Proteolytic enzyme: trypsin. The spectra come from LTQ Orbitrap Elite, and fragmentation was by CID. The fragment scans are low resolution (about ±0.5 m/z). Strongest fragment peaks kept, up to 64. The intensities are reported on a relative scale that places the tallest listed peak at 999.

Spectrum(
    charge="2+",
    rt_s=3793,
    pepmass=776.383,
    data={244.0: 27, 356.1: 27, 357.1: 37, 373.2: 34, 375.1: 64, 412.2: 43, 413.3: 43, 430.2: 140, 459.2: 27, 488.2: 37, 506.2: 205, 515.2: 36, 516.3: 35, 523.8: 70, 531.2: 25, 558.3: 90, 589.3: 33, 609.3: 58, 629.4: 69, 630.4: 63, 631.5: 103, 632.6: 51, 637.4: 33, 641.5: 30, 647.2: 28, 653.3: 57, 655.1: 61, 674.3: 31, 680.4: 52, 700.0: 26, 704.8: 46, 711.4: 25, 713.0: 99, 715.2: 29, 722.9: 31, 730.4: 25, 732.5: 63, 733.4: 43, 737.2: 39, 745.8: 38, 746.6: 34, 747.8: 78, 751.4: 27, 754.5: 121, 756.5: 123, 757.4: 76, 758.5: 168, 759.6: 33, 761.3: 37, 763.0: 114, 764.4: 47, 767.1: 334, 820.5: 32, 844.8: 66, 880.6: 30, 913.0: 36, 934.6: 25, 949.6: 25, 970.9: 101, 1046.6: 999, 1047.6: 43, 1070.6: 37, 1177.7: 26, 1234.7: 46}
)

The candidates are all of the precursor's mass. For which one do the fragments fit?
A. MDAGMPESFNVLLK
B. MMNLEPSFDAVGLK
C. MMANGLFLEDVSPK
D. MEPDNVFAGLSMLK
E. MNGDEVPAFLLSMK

The answer is A, MDAGMPESFNVLLK. Matched ions (b and y): 13 for A, 1 for B, 6 for C, 0 for D and 0 for E.

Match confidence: 99%
Fragment assignments: 357.1 [b4-18] | 373.2 [y3] | 375.1 [b4] | 488.2 [b5-18] | 506.2 [b5] | 767.1 [precursor-18(2+)] | 820.5 [y7] | 949.6 [y8] | 1046.6 [y9] | 1047.6 [y9 iso1] | 1177.7 [y10] | 1234.7 [y11]